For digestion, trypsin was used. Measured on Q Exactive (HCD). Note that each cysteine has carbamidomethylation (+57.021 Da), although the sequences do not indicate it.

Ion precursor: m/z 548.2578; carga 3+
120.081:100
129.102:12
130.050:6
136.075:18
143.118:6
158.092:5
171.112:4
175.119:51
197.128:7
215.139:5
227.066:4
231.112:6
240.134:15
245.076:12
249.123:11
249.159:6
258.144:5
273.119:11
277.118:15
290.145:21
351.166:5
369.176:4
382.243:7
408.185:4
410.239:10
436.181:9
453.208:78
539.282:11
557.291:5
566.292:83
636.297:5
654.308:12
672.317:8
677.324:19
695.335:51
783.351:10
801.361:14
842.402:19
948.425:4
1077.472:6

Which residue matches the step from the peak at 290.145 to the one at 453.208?
Taking the difference yields 163.063, in agreement with tyrosine (Y), residue mass 163.063.

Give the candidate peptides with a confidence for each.
* EKGLEDEFELYDR [secure]

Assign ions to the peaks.
mz,ion
175.119,y1
290.145,y2
453.208,y3
566.292,y4
695.335,y5
842.402,y6
258.144,b2
557.291,b5
672.317,b6
801.361,b7
948.425,b8
1077.472,b9
158.092,y1-NH3
273.119,y2-NH3
436.181,y3-NH3
240.134,b2-H2O
410.239,b4-H2O
539.282,b5-H2O
654.308,b6-H2O
783.351,b7-H2O
143.118,int GL-CO
171.112,int GL
227.066,int ED-H2O
245.076,int ED
249.123,int EF-CO
277.118,int EF
120.081,imm(F)
136.075,imm(Y)

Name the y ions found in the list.
y1, y2, y3, y4, y5 and y6.

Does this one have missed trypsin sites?
The count is 1, after K2.

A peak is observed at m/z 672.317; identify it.
m/z 672.317 = b6; the first 6 residues (EKGLED), charge 1+.

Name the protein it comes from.
Citrate synthase (Cthe_3027, A3DJU4, Acetivibrio thermocellus), residues 356 to 368.